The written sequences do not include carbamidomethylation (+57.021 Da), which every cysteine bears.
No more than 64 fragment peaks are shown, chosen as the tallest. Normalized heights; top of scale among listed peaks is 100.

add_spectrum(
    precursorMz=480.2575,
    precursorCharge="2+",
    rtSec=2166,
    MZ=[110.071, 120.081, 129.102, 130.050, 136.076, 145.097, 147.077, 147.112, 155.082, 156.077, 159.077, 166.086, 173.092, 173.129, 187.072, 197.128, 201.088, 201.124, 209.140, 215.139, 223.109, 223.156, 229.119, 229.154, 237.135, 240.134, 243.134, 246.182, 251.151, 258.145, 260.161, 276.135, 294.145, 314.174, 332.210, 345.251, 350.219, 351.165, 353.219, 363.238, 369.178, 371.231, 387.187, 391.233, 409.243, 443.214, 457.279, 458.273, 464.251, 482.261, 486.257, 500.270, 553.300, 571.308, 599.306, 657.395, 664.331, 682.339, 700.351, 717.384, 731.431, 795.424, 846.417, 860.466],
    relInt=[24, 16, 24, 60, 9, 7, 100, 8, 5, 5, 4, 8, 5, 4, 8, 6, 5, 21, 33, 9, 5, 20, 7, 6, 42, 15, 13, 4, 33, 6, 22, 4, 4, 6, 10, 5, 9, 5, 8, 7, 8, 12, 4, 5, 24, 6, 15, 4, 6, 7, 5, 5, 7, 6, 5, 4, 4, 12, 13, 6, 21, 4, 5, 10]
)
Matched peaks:
| m/z | ion |
|---|---|
| 147.08 | y1 +Q |
| 260.16 | y2 +L |
| 258.15 | b2 +EK |
| 371.23 | b3 +I |
| 500.27 | b4 +E |
| 571.31 | b5 +A |
| 700.35 | b6 +E |
| 130.05 | y1-NH3 |
| 243.13 | y2-NH3 |
| 443.21 | y4-NH3 |
| 240.13 | b2-H2O |
| 353.22 | b3-H2O |
| 482.26 | b4-H2O |
| 553.30 | b5-H2O |
| 682.34 | b6-H2O |
| 795.42 | b7-H2O |
| 314.17 | internal IEA |
What it could be:
#1 EKIEAELQ (prob. 0.98)
PTMs: none
Theoretical neutral mass: 958.4971 Da
Error: +3.5 ppm
Matched intensity: 38%
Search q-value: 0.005
Peptide ends: one end was not made by the enzyme

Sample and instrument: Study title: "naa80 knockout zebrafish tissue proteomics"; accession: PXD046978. The sample analysed here came from Danio rerio. Protease: trypsin. Spectra were acquired by HCD fragmentation; the instrument was Orbitrap Exploris 480.